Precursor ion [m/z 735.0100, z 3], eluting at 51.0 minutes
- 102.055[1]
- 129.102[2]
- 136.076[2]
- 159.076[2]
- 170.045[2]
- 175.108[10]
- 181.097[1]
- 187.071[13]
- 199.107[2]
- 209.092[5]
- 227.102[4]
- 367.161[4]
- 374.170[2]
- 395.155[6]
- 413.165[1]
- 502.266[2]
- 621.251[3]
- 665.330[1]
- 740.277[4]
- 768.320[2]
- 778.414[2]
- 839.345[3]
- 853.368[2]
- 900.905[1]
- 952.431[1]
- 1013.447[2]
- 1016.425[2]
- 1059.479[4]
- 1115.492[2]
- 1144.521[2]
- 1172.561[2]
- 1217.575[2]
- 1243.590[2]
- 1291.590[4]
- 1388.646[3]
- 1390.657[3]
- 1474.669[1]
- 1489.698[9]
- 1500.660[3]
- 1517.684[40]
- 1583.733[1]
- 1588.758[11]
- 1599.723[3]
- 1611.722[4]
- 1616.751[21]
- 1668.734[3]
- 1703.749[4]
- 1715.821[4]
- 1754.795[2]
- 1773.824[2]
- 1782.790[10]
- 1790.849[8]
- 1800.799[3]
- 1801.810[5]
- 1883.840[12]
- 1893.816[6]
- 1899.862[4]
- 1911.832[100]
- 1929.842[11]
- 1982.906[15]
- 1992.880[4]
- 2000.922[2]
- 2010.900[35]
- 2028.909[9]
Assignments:
mz,ion
1911.832,b17-H2O
2010.900,b18-H2O
187.071,GE internal
1929.842,b17
175.108,y2
1782.790,b16-H2O
2028.909,b18
1790.849,y16
395.155,b4-H2O
209.092,b2-H2O
1801.810,b16 isotope
1059.479,b9-H2O
1611.722,b14-H2O
227.102,b2
1800.799,b16
621.251,b6-H2O
1668.734,b15-H2O
2000.922,a18
374.170,PEF internal
1172.561,b10-H2O
502.266,PEFK internal
159.076,GE-CO internal
199.107,a2
1013.447,y10
136.076,immonium Y
768.320,b7-H2O
778.414,PEFKYI internal
1773.824,y16-NH3
413.165,b4
1474.669,b13-H2O
900.905,b16++
665.330,PEFKY internal
102.055,a1
First choice: EPGEPEFKYIGNMHGNEVVG [90%]
Modified residues: none
Formula: C97H143N25O32S
Monoisotopic mass: 2202.0052 Da
Organism: Bos taurus
Order not shown by the fragments: E1-P2, G3-E4, P5-I10, G11-N16, V19-G20

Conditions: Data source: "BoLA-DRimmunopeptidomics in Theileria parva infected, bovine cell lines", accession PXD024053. Biological source: Bos taurus. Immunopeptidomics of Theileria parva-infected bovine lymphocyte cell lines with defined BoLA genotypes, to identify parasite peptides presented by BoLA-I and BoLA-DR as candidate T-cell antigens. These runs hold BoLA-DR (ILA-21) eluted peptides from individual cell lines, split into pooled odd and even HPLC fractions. The spectra come from peptides that were not subjected to protease digestion.